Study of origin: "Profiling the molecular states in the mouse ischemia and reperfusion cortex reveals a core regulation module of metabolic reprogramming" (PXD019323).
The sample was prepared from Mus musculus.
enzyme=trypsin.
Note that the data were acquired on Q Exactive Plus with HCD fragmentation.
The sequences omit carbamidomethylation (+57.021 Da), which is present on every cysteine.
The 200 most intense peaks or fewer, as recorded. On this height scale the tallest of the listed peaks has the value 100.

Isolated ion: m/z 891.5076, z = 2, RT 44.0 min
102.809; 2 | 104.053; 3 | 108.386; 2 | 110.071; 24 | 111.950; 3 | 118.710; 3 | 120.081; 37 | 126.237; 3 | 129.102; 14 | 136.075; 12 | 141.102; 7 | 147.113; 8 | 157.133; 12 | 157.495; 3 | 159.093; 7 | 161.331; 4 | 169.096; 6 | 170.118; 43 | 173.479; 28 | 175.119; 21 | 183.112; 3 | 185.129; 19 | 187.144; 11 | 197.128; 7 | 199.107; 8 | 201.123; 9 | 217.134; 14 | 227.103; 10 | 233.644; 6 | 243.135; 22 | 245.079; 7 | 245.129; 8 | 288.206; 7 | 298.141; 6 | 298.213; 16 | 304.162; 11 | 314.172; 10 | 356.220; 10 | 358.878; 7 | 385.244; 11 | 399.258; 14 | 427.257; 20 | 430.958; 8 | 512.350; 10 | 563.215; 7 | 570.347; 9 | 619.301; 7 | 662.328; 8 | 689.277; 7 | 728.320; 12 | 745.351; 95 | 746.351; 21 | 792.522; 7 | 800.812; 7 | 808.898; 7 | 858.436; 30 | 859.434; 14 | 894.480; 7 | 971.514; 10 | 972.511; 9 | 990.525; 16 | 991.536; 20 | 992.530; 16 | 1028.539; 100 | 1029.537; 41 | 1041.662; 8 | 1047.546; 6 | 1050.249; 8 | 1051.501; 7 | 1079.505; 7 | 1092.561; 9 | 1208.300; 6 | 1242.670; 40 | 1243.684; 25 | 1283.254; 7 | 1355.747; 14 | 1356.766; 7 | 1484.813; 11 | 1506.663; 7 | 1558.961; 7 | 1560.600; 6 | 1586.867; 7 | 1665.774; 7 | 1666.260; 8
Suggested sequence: ALLELK(+86.04)GLLPSQEER
Conf.: fairly confident
Next best: n/a
Mods: hydroxyisobutyrylation on K6 | Molecular formula: C79H136N20O26 | Monoisotopic mass: 1780.9935 Da | Error: +4.0 ppm | Backbone bonds with an ion: 10 of 14 | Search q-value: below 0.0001 | From protein: Tetratricopeptide repeat protein 9A (Ttc9, Q3V038) | Location: 82-96 | Organism: Mus musculus | Measured neutral mass: 1781.001 Da
Peak annotations:
| m/z | ion |
|---|---|
| 175.119 | y1 |
| 304.162 | y2 |
| 745.351 | y6 |
| 858.436 | y7 |
| 971.514 | y8 |
| 1028.539 | y9 |
| 1242.670 | y10 |
| 1355.747 | y11 |
| 1484.813 | y12 |
| 185.129 | b2 |
| 298.213 | b3 |
| 427.257 | b4 |
| 728.320 | y6-NH3 |
| 157.133 | a2 |
| 399.258 | a4 |
| 243.135 | internal LE |
| 356.220 | internal LLE |
| 385.244 | internal LK(+86.04)G |
| 570.347 | internal LELK(+86.04) |
| 746.351 | y6 isotope |
| 859.434 | y7 isotope |
| 972.511 | y8 isotope |
| 1029.537 | y9 isotope |
| 1243.684 | y10 isotope |